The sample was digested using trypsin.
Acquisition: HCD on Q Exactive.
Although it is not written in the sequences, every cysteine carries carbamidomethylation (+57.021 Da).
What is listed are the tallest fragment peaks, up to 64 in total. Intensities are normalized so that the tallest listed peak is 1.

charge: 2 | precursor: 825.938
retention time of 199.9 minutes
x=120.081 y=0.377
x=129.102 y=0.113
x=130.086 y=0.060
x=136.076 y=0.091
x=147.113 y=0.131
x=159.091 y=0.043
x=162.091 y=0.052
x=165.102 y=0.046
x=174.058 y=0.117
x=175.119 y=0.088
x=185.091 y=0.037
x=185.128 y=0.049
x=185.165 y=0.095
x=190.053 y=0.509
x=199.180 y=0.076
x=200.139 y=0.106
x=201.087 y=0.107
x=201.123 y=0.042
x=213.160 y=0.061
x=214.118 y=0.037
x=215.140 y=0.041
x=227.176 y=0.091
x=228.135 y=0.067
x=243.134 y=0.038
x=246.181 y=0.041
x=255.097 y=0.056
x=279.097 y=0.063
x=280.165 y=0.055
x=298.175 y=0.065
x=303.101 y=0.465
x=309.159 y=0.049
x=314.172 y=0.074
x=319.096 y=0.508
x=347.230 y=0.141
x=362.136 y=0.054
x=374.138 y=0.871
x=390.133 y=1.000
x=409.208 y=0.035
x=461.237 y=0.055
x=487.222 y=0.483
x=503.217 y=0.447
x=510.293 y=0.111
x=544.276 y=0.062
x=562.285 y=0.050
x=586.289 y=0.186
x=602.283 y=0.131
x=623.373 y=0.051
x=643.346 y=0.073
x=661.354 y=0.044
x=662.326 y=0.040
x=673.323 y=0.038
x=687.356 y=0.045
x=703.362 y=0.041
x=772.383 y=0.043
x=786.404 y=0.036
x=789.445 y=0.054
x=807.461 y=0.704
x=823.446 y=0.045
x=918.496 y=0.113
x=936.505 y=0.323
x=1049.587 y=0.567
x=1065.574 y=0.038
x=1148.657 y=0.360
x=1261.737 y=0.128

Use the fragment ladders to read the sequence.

The precursor sits at m/z 825.938 with charge 2+, so the neutral mass is 1649.861 Da.

y fragments, read from the C-terminus, starting with one water and one proton (19.018):
y1 147.113: +128.095 = K
y2 246.181: +99.068 = V
y3 347.230: +101.049 = T
y4 510.293: +163.063 = Y
y5 623.373: +113.080 = L/I
y7 807.461: +184.088 = a gap that could be P + S
y8 936.505: +129.044 = E
y9 1049.587: +113.082 = L/I
y10 1148.657: +99.070 = V
y11 1261.737: +113.080 = L/I
The gap from the last y ion to the whole peptide (MH+) is 389.13, which corresponds to a stretch that the mass alone does not identify

b ladder, read from the N-terminal end, beginning with a proton (1.007):
b1 190.053: +189.046 = M(+15.99) with the terminal +42.01
b2 319.096: +129.043 = E
b3 390.133: +71.037 = A
b4 503.217: +113.084 = L/I
b5 602.283: +99.066 = V

Putting the steps together: (+42.01)-M(+15.99)EALVLE<gap 184.088>LYTVK. This is not a full sequence. L = Leu or Ile.

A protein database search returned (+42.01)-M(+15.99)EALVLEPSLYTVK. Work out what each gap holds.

PS accounts for the 184.088 gap (calc. 184.085).
Whole peptide: calculated 1649.859 Da, measured 1649.861.

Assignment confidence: near certain, 99%
Assignments:
ion	m/z
y1-H2O	129.102
y1-NH3	130.086
imm. Y	136.076
y1	147.113
internal PS	185.091
internal AL	185.128
internal LV-CO	185.165
b1	190.053
internal EA	201.087
internal SL	201.123
internal LV	213.160
internal LE-CO	215.140
internal LE	243.134
y2	246.181
b2-CH4SO	255.097
internal PSL-H2O	280.165
internal PSL	298.175
internal EAL	314.172
b2	319.096
y3	347.230
a3	362.136
b3	390.133
internal PSLY	461.237
b4	503.217
y4	510.293
internal PSLYT	562.285
b5	602.283
y5	623.373
internal PSLYTV	661.354
y7-H2O	789.445
y7	807.461
y8-H2O	918.496
y8	936.505
y9	1049.587
y10	1148.657
y11	1261.737